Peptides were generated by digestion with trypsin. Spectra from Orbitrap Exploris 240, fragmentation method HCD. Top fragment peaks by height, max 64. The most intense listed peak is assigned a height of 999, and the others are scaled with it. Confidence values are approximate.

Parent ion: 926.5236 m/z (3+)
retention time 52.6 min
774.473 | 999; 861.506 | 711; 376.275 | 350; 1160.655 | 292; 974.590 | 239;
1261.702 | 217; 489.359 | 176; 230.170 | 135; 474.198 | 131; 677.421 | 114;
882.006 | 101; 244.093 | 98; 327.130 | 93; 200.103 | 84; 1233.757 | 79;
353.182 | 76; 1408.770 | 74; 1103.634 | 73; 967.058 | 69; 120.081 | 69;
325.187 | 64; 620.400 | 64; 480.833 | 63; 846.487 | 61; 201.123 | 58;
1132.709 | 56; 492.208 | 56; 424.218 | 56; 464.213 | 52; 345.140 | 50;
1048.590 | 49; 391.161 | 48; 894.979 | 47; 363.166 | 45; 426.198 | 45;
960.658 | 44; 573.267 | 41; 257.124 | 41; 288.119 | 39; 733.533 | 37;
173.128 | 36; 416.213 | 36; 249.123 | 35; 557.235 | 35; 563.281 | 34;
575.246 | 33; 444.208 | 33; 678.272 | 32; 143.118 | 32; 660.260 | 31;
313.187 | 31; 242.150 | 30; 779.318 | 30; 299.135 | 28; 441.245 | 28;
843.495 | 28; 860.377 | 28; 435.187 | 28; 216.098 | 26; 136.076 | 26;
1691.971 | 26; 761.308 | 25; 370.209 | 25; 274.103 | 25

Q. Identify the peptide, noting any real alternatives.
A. QAGIAQLYGIAGSTNVTGDQVK[TMT6plex]K[TMT6plex], almost certain, 99%

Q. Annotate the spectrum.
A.
136.08 → imm. Y
173.13 → int(VT-CO)
200.10 → b2
201.12 → int(VT)
216.10 → int(TN)
230.17 → cleaved tag
242.15 → int(QL)
244.09 → int(DQ)
257.12 → b3
274.10 → int(TGD)
313.19 → int(IAQ)
353.18 → b4-NH3
370.21 → b4
376.28 → y1
416.21 → int(TNVT)
424.22 → b5-NH3
441.25 → b5
480.83 → y4++
733.53 → y2
846.49 → y12++
882.01 → y13++
960.66 → y4
967.06 → y15++
1048.59 → y16++
1132.71 → y6
1160.66 → y18-NH3++
1233.76 → y7
1691.97 → y12